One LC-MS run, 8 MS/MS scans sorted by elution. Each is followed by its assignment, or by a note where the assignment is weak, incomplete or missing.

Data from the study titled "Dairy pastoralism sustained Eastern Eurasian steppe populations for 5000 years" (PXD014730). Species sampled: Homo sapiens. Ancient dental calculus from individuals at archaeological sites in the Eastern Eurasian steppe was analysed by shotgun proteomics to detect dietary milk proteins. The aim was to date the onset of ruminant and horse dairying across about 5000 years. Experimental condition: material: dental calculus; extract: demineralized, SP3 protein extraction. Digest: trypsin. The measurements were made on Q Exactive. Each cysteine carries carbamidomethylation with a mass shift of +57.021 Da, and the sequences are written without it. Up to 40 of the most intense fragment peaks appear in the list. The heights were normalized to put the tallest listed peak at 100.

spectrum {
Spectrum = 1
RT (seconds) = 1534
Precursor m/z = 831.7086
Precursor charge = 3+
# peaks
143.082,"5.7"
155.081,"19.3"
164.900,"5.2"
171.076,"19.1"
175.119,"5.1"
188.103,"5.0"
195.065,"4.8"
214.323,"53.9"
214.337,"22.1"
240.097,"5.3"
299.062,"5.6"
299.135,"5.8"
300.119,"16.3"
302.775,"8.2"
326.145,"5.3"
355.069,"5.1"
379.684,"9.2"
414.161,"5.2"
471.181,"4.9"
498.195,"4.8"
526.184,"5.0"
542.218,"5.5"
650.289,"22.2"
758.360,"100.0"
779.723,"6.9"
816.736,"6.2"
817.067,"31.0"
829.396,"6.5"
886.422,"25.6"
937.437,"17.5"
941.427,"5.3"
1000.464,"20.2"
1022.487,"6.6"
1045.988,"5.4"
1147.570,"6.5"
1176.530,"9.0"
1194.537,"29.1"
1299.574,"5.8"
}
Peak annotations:
| m/z | ion |
|---|---|
| 175.119 | y1 +R |
| 758.360 | y7 |
| 379.684 | y7++ |
| 829.396 | y8 +A |
| 886.422 | y9 +G |
| 1000.464 | y10 +N |
| 1299.574 | y13 +P(+15.99)GE |
| 650.289 | y13++ |
| 937.437 | b11 |
| 1194.537 | b14 +P(+15.99)GS |
| 1176.530 | b14-H2O |
| 143.082 | P(+15.99)G-CO internal |
| 155.081 | GP internal |
| 171.076 | P(+15.99)G internal |
| 299.135 | P(+15.99)GQ internal |
| 300.119 | GEP(+15.99) internal |
| 414.161 | P(+15.99)GEN internal |
| 471.181 | P(+15.99)GENG internal |
| 542.218 | P(+15.99)GENGA internal |
Peptide: GDAGPAGPKGEP(+15.99)GSP(+15.99)GENGAP(+15.99)GQMGPR
Estimated confidence: less likely
Also possible: GDAGPAGPKGEP(+15.99)GSP(+15.99)GENGAPGQM(+15.99)GPR (less likely)

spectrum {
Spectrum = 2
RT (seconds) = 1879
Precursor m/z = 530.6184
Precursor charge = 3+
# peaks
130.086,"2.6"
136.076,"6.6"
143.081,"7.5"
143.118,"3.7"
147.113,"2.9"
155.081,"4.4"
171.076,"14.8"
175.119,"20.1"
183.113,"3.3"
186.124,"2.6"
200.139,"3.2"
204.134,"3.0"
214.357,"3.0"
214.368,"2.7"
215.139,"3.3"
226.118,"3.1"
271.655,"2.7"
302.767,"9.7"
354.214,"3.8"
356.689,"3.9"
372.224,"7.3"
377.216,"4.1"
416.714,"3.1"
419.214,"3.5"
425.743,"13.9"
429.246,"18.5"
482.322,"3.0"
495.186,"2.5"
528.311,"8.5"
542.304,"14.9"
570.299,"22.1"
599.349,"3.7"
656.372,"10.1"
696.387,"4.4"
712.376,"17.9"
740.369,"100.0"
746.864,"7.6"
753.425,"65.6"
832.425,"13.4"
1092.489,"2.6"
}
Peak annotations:
| m/z | ion |
|---|---|
| 147.113 | y1 +K |
| 204.134 | y2 +G |
| 372.224 | y4 +PA |
| 429.246 | y5 +G |
| 528.311 | y6 +V |
| 599.349 | y7 +A |
| 656.372 | y8 +G |
| 753.425 | y9 +P |
| 377.216 | y9++ |
| 425.743 | y10++ +P |
| 570.299 | b6 |
| 740.369 | b8 +P(+15.99)G |
| 419.214 | b9++ +P |
| 130.086 | y1-NH3 |
| 186.124 | y2-H2O |
| 354.214 | y4-H2O |
| 542.304 | a6 |
| 712.376 | a8 |
| 143.081 | P(+15.99)G-CO internal |
| 155.081 | GP internal |
| 171.076 | P(+15.99)G internal |
| 226.118 | PGA internal |
Peptide: AGERGVP(+15.99)GPPGAVGPAGK
Estimated confidence: more likely than not

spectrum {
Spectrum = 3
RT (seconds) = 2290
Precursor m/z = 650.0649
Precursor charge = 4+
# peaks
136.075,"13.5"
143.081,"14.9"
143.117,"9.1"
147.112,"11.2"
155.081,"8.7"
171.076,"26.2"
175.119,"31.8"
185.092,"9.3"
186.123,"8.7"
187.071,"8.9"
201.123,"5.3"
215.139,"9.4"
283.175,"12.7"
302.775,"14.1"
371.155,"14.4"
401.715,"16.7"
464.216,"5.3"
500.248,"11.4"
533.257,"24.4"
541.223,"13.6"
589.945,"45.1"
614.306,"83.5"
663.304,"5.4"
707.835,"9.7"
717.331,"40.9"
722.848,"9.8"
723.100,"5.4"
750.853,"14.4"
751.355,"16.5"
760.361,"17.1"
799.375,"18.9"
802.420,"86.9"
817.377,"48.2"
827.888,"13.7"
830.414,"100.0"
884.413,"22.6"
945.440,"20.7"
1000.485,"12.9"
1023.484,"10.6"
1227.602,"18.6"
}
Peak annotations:
| m/z | ion |
|---|---|
| 175.119 | y1 +R |
| 663.304 | y7 |
| 760.361 | y8 +P |
| 817.377 | y9 +G |
| 945.440 | y10 +Q |
| 1227.602 | y13 +PGK |
| 614.306 | y13++ |
| 750.853 | y16++ +SGE |
| 799.375 | y17++ +P |
| 533.257 | y17+++ |
| 827.888 | y18++ +G |
| 884.413 | y19++ +P(+15.99) |
| 589.945 | y19+++ |
| 187.071 | b2 +GE |
| 717.331 | b7 |
| 830.414 | b8 +L |
| 1000.485 | b10 +P(+15.99)G |
| 464.216 | y10-H2O++ |
| 802.420 | a8 |
| 143.081 | P(+15.99)G-CO internal |
| 155.081 | GP internal |
| 171.076 | P(+15.99)G internal |
| 185.092 | PS internal |
| 186.123 | GK internal |
| 283.175 | PGK internal |
| 371.155 | PSGE internal |
| 541.223 | P(+15.99)GPSGE internal |
| 751.355 | y16++ isotope |
Peptide: GERGFP(+15.99)GLP(+15.99)GPSGEPGKQGPSGASGER
Estimated confidence: less likely

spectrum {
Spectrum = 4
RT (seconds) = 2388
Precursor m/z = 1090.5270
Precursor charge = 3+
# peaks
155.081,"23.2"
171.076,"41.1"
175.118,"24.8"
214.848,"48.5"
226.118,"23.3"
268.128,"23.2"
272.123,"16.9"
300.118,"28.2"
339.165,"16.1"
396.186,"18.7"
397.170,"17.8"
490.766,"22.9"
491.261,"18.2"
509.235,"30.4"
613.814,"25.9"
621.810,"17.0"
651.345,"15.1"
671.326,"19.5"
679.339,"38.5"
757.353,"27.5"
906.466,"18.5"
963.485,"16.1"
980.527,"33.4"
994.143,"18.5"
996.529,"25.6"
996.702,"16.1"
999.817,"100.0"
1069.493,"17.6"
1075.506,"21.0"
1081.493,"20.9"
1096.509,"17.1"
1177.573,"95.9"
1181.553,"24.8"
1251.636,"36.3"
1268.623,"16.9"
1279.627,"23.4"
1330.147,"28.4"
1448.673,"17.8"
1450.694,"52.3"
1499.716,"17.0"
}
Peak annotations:
| m/z | ion |
|---|---|
| 906.466 | y10 |
| 963.485 | y11 +G |
| 1177.573 | y27++ |
| 1279.627 | y29++ +GF |
| 1330.147 | y30++ +T |
| 1450.694 | y33++ +P(+15.99)GA |
| 679.339 | y8-NH3 |
| 226.118 | AGP internal |
| 268.128 | GPP(+15.99) internal |
| 339.165 | AGPP(+15.99) internal |
| 396.186 | P(+15.99)GPAG internal |
Peptide: GSAGPP(+15.99)GATGFP(+15.99)GAAGRVGP(+15.99)P(+15.99)GPSGNAGPP(+15.99)GPP(+15.99)GPAGK
Estimated confidence: less likely

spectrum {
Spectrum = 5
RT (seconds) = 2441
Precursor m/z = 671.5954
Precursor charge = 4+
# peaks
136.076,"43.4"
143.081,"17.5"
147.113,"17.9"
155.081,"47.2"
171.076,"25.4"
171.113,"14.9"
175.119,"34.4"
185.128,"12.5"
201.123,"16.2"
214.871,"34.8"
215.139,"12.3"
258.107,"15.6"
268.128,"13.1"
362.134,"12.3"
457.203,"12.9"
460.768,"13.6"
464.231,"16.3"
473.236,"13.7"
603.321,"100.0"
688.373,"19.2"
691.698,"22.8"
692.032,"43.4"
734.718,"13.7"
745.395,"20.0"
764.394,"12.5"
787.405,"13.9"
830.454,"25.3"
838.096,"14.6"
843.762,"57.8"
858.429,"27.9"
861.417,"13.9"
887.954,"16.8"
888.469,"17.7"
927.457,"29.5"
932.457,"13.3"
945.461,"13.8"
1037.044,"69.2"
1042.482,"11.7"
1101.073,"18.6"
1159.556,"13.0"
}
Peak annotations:
| m/z | ion |
|---|---|
| 175.119 | y1 +R |
| 603.321 | y12++ |
| 688.373 | y14++ +GL |
| 745.395 | y15++ +N |
| 830.454 | y17++ +GL |
| 887.954 | y18++ +D |
| 1037.044 | y21++ +P(+15.99)GK |
| 691.698 | y21+++ |
| 1101.073 | y23++ +GA |
| 843.762 | y27+++ |
| 155.081 | b2 +GP |
| 268.128 | b3 +P(+15.99) |
| 143.081 | P(+15.99)G-CO internal |
| 171.076 | P(+15.99)G internal |
| 171.113 | GL internal |
| 258.107 | P(+15.99)GS internal |
| 457.203 | P(+15.99)GSAGA internal |
| 692.032 | y21+++ isotope |
Peptide: GPP(+15.99)GSAGAP(+15.99)GKDGLNGLP(+15.99)GP(+15.99)IGPP(+15.99)GPRGR
Estimated confidence: less likely
Also possible: GPP(+15.99)GSAGAP(+15.99)GKDGLNGLP(+15.99)GPIGP(+15.99)P(+15.99)GPRGR (less likely); GPP(+15.99)GSAGAP(+15.99)GKDGLNGLP(+15.99)GPIGPP(+15.99)GP(+15.99)RGR (less likely)

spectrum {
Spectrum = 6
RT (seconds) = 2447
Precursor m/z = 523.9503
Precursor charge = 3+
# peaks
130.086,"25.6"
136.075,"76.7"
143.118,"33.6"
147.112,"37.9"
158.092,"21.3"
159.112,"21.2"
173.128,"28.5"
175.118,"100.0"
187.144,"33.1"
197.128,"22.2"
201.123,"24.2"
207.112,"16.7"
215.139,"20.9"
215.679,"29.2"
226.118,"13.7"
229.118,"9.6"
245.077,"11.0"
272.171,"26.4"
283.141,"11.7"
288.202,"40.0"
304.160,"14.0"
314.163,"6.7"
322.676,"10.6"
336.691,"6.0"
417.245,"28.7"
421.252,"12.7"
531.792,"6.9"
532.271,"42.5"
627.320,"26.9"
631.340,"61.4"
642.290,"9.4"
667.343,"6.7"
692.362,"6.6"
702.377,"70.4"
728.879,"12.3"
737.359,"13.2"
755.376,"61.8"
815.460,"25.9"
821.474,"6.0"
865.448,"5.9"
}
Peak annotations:
| m/z | ion |
|---|---|
| 175.118 | y1 +R |
| 288.202 | y2 +I |
| 417.245 | y3 +E |
| 532.271 | y4 +D |
| 631.340 | y5 +V |
| 702.377 | y6 +A |
| 815.460 | y7 +I |
| 728.879 | y12++ |
| 229.118 | b2 +LN(+0.98) |
| 627.320 | b5 +RQN |
| 314.163 | b5++ |
| 755.376 | b6 +Q |
| 158.092 | y1-NH3 |
| 201.123 | a2 |
| 245.077 | DE internal |
Peptide: LN(+0.98)RQNQIAVDEIR
Estimated confidence: more likely than not
Also possible: LNRQN(+0.98)QIAVDEIR (less likely); LNRQ(+0.98)NQIAVDEIR (less likely)
Organism: Homo sapiens

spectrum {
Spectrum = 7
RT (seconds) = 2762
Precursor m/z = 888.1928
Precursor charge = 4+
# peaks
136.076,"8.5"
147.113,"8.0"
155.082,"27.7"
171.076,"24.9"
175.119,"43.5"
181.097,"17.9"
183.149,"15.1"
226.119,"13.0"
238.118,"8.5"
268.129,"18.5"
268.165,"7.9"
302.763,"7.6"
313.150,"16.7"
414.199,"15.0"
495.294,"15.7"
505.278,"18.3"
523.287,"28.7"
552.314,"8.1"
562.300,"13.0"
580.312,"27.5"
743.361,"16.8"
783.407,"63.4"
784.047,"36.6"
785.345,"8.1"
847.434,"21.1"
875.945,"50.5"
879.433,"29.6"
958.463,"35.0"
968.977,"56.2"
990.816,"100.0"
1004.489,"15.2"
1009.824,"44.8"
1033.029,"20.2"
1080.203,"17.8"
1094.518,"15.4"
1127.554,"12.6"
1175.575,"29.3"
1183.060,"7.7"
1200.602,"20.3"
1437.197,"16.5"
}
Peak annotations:
| m/z | ion |
|---|---|
| 175.119 | y1 +R |
| 181.097 | y3++ +GE |
| 783.407 | y16++ |
| 875.945 | y19++ +GGA |
| 968.977 | y21++ +GE |
| 1033.029 | y22++ +K |
| 1175.575 | y25++ +P(+15.99)GD |
| 784.047 | y25+++ |
| 1437.197 | y31++ |
| 958.463 | y31+++ |
| 990.816 | y32+++ +P |
| 1009.824 | y33+++ +G |
| 155.082 | b2 +GP |
| 313.150 | b4 +TG |
| 523.287 | b6 +PI |
| 580.312 | b7 +G |
| 847.434 | b10 +PP(+15.99)G |
| 1200.602 | b14 |
| 238.118 | b3-H2O |
| 505.278 | b6-H2O |
| 562.300 | b7-H2O |
| 495.294 | a6 |
| 552.314 | a7 |
| 171.076 | P(+15.99)G internal |
| 226.119 | GPA internal |
| 268.129 | GPP(+15.99) internal |
| 268.165 | GPI internal |
| 414.199 | P(+15.99)GDK internal |
Peptide: GPTGPIGPP(+15.99)GPAGQP(+15.99)GDKGEGGAP(+15.99)GLP(+15.99)GIAGPRGSP(+15.99)GER
Estimated confidence: less likely

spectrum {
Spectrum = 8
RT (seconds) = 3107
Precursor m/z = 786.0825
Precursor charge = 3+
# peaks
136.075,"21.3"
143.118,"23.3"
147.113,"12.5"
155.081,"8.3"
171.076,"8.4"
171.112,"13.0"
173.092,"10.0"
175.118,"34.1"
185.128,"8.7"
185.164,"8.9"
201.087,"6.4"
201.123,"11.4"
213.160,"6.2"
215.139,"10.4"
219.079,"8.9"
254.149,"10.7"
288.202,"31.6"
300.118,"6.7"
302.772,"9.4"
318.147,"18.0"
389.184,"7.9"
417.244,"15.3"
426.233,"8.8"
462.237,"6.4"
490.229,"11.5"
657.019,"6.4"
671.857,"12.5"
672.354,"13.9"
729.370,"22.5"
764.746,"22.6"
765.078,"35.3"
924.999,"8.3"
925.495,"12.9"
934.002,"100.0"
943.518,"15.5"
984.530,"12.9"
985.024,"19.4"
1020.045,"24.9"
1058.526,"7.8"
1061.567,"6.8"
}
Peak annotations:
| m/z | ion |
|---|---|
| 175.118 | y1 +R |
| 288.202 | y2 +I |
| 417.244 | y3 +E |
| 943.518 | y8 |
| 671.857 | y11++ +RQN(+0.98) |
| 729.370 | y12++ +N(+0.98) |
| 934.002 | y16++ |
| 984.530 | y17++ +T |
| 1020.045 | y18++ +A |
| 171.112 | b2 +GL |
| 318.147 | b3 +M(+15.99) |
| 389.184 | b4 +A |
| 490.229 | b5 +T |
| 924.999 | y16-H2O++ |
| 254.149 | b3-CH4SO |
| 426.233 | b5-CH4SO |
| 143.118 | a2 |
| 462.237 | a5 |
| 764.746 | prec-CH4SO+++ |
| 155.081 | AT-H2O internal |
| 173.092 | AT internal |
| 185.128 | IA internal |
| 219.079 | M(+15.99)A internal |
| 672.354 | y11++ isotope |
| 765.078 | prec-CH4SO+++ isotope |
| 925.495 | y16-H2O++ isotope |
| 985.024 | y17++ isotope |
Peptide: GLM(+15.99)ATPAKLN(+0.98)RQN(+0.98)QIAVDEIR
Estimated confidence: more likely than not
Also possible: GLM(+15.99)ATPAKLN(+0.98)RQ(+0.98)NQIAVDEIR (less likely); GLM(+15.99)ATPAKLNRQ(+0.98)N(+0.98)QIAVDEIR (less likely)
Organism: Homo sapiens